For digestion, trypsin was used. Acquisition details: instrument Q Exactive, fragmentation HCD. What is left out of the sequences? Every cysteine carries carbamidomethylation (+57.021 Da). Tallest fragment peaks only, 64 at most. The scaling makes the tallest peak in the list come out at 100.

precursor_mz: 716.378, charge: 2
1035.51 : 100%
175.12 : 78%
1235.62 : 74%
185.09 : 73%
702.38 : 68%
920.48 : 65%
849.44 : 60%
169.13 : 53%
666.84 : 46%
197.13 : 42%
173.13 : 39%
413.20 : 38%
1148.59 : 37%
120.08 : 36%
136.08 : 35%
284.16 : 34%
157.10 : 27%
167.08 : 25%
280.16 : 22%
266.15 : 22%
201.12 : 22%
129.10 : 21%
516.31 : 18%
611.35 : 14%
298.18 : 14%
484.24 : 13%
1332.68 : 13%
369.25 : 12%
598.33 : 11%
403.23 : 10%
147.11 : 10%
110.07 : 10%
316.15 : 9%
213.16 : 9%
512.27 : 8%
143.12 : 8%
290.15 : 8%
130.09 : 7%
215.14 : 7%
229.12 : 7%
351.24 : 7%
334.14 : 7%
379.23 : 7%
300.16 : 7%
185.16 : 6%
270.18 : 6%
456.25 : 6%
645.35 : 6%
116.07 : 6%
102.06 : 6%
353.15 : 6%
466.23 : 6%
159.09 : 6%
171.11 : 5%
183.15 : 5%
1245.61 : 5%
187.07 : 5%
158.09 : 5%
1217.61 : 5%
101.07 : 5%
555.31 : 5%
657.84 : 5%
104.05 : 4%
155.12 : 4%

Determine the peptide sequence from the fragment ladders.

The 2+ precursor ion, m/z 716.378, has neutral mass 1430.741 Da.

Start at 19.018 (water plus a proton) and follow the y series from the C-terminus:
y1 175.12: +156.10 = R
y2 290.15: +115.03 = D
y3 403.23: +113.08 = L/I
y4 516.31: +113.08 = L/I
y5 645.35: +129.04 = E
y6 702.38: +57.03 = G
y7 849.44: +147.06 = F
y8 920.48: +71.04 = A
y9 1035.51: +115.03 = D
y10 1148.59: +113.08 = L/I
y11 1235.62: +87.03 = S
y12 1332.68: +97.06 = P
Subtracting the last y ion from MH+: 99.07 = V

b ions in order from the N-terminus, measured from a proton (1.007):
b2 197.13: +196.12 = a gap that may be P + V (this step gives no order)
b3 284.16: +87.03 = S
b5 512.27: +228.11 = a gap that may be D + L/I, or E + V, or M + P (this step gives no order)

This spectrum was matched to VPSIDAFGEIIDR, which has a computed mass of 1430.741 Da. The steps do not tell L from I, so the letters chosen there are not shown by the ladders.

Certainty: 99%
Peak assignments: imm. E (102.06), imm. F (120.08), int(PS-CO) (157.10), y1-NH3 (158.09), int(PS-H2O) (167.08), a2 (169.13), int(SI-CO) (173.13), y1 (175.12), int(PS) (185.09), int(DA) (187.07), b2 (197.13), int(SI) (201.12), int(ID) (229.12), b3-H2O (266.15), int(PSI-H2O) (280.16), b3 (284.16), y2 (290.15), int(PSI) (298.18), int(IDA) (300.16), int(SID) (316.15), int(DAF) (334.14), b4-H2O (379.23), y3 (403.23), int(PSID) (413.20), int(PSIDA) (484.24), b5 (512.27), y4 (516.31), y5 (645.35), y12-H2O^2 (657.84), y12^2 (666.84), y6 (702.38), y7 (849.44), y8 (920.48), y9 (1035.51), y10 (1148.59), y11-H2O (1217.61), y11 (1235.62), y12 (1332.68)